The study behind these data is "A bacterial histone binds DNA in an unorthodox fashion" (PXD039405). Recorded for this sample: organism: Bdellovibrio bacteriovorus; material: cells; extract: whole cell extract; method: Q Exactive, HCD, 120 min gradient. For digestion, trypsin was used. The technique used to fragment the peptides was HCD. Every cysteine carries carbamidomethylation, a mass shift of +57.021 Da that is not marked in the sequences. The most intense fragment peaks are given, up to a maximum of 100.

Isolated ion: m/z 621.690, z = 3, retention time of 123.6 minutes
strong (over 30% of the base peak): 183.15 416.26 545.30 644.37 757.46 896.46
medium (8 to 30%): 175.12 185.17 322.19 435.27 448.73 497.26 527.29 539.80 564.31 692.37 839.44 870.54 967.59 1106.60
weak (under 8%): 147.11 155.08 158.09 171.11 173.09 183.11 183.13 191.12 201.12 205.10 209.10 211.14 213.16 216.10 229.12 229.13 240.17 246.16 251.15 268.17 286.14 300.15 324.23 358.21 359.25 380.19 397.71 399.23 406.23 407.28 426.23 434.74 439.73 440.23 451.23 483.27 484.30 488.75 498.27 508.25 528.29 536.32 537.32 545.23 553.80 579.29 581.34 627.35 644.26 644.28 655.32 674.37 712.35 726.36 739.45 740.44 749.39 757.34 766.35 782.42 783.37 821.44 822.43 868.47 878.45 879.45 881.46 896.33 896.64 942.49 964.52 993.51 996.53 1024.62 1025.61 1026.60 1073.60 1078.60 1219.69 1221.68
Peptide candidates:
* LAHIEQFGPILVEGLAR	0.99
Modified residues: none; Elemental formula: C86H139N23O23; Matched intensity: 86%; Backbone bonds with an ion: 13 of 16; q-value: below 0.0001; Observed mass: 1862.048 Da; Residues whose order the peaks leave open: L1-H3, G14-L15
Assigned peaks:
175.12: y(1)
246.16: y(2)
416.26: y(4)
545.30: y(5)
644.37: y(6)
757.46: y(7)
870.54: y(8)
967.59: y(9)
484.30: y(9)^2+
1024.62: y(10)
322.19: b(3)
435.27: b(4)
564.31: b(5)
692.37: b(6)
839.44: b(7)
896.46: b(8)
448.73: b(8)^2+
993.51: b(9)
497.26: b(9)^2+
1106.60: b(10)
553.80: b(10)^2+
1219.69: b(11)
158.09: y(1)-17
229.13: y(2)-17
399.23: y(4)-17
527.29: y(5)-18
627.35: y(6)-17
739.45: y(7)-18
674.37: b(6)-18
821.44: b(7)-18
878.45: b(8)-18
439.73: b(8)-18^2+
488.75: b(9)-17^2+
407.28: a(4)
536.32: a(5)
868.47: a(8)
1078.60: a(10)
155.08: internal GP
171.11: internal GL
183.15: internal PI-28
185.17: internal LV-28
205.10: internal FG
209.10: internal AH
211.14: internal PI
213.16: internal LV
251.15: internal HI
268.17: internal GPI
286.14: internal VEG
300.15: internal EGL
324.23: internal PIL
380.19: internal HIE
451.23: internal AHIE
508.25: internal HIEQ